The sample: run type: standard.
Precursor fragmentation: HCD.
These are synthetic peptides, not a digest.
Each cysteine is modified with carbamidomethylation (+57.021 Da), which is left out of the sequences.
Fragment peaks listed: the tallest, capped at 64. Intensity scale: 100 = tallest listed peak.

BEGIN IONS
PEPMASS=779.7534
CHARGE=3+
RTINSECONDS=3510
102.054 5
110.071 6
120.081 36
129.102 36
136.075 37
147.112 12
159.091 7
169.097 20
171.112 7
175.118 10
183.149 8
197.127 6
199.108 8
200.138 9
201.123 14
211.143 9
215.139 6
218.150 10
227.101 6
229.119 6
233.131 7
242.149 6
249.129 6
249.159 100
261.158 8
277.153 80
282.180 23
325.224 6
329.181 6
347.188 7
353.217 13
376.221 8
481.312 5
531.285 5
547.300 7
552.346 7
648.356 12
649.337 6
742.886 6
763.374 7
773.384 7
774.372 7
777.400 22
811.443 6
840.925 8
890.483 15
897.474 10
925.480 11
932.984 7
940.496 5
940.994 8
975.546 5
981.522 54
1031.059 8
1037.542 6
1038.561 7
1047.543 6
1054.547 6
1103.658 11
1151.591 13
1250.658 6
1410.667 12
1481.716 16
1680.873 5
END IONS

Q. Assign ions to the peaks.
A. 249.159 a2, 277.153 b2, 981.522 y18++, 136.075 Imm-Y, 120.081 Imm-F, 129.102 y1-H2O, 282.180 int. PAL, 777.400 y7, 169.097 int. PA, 1481.716 y13, 890.483 y8, 201.123 y2-NH3, 1151.591 y10, 353.217 int. PALA, 147.112 y1, 648.356 y6, 1410.667 y12, 218.150 y2, 897.474 y16++, 200.138 y2-H2O, 840.925 y15++, 1031.059 y19++, 376.221 b3, 261.158 int. FL, 932.984 y17++, 347.188 y3, 547.300 y5, 552.346 int. PALAKA, 1037.542 y9, 197.127 int. VP, 329.181 y3-H2O, 1250.658 y11, 1680.873 y15, 481.312 int. PALAK, 102.054 Imm-E

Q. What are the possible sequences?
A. YIVPALAKACVNFLETSLEAK
Probability correct: 99%
Alternatives: none found